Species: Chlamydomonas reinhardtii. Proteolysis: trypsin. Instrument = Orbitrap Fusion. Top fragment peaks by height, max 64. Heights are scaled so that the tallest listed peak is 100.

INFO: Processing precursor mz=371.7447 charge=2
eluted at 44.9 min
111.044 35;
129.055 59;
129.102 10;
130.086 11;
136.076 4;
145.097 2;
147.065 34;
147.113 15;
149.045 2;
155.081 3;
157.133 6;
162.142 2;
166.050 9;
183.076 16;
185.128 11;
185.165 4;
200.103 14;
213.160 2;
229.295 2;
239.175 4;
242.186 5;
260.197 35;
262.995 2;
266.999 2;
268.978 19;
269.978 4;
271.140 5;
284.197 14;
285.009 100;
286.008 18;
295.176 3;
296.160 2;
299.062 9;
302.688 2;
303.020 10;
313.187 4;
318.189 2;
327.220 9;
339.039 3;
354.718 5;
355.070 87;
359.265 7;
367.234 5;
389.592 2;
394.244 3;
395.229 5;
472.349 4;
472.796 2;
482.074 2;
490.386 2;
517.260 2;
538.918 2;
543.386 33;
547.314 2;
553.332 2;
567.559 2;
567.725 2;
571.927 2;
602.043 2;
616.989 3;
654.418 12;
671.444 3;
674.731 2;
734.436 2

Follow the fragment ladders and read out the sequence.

The 2+ precursor ion, m/z 371.7447, has neutral mass 741.475 Da.

y series, C-terminal residue first, counted from water plus a proton (19.018):
y1 147.113: +128.095 = K
y2 260.197: +113.084 = L/I
y3 359.265: +99.068 = V
y4 472.349: +113.084 = L/I
y5 543.386: +71.037 = A
y6 671.444: +128.058 = Q
The gap from the last y ion to the whole peptide (MH+) is 71.04, which corresponds to A

b series, N-terminal end first, starting from the mass of a proton (1.007):
b2 200.103: +199.096 = a gap that could be A + Q
b3 271.140: +71.037 = A

Match: AQALVLK, calculated mass 741.475 Da. The ladders do not distinguish L from I.

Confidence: very high
Fragment matches:
* 147.113 = y(1)+
* 260.197 = y(2)+
* 359.265 = y(3)+
* 472.349 = y(4)+
* 543.386 = y(5)+
* 671.444 = y(6)+
* 200.103 = b(2)+
* 271.140 = b(3)+
* 129.102 = y(1)-H2O+
* 130.086 = y(1)-NH3+
* 242.186 = y(2)-H2O+
* 654.418 = y(6)-NH3+
* 183.076 = b(2)-NH3+
* 284.197 = int ALV
* 313.187 = int QAL